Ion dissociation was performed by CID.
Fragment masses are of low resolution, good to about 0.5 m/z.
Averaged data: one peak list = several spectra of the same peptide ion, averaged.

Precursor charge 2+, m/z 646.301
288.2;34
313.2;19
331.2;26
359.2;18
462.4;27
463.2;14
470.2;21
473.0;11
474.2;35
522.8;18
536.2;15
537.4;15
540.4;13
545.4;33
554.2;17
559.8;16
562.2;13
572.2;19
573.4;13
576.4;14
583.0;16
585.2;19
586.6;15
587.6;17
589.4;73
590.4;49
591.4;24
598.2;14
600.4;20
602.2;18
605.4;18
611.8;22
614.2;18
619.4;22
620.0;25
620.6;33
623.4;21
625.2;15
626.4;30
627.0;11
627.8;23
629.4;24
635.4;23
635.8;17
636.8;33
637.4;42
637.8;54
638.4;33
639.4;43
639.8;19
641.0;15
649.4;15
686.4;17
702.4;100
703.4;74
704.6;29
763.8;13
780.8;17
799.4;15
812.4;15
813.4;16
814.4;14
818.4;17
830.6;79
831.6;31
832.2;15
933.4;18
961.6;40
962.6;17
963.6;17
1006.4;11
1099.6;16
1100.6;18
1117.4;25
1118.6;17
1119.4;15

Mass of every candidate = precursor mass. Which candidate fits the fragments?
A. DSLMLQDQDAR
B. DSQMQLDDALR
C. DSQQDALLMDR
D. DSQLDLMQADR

B, sequence DSQMQLDDALR.

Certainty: 99%
Annotation: y2+ 288.2, b3-H2O+ 313.2, b3+ 331.2, y3+ 359.2, b4+ 462.4, y4+ 474.2, y9++ 545.4, y5+ 589.4, prec-H2O++ 637.4, b6-NH3+ 686.4, y6+ 702.4, b7+ 818.4, y7+ 830.6, y7+ iso1 831.6, b8+ 933.4, y8+ 961.6, y8+ iso1 962.6, b10-H2O+ 1099.6, b10-NH3+ 1100.6, b10+ 1117.4, b10+ iso1 1118.6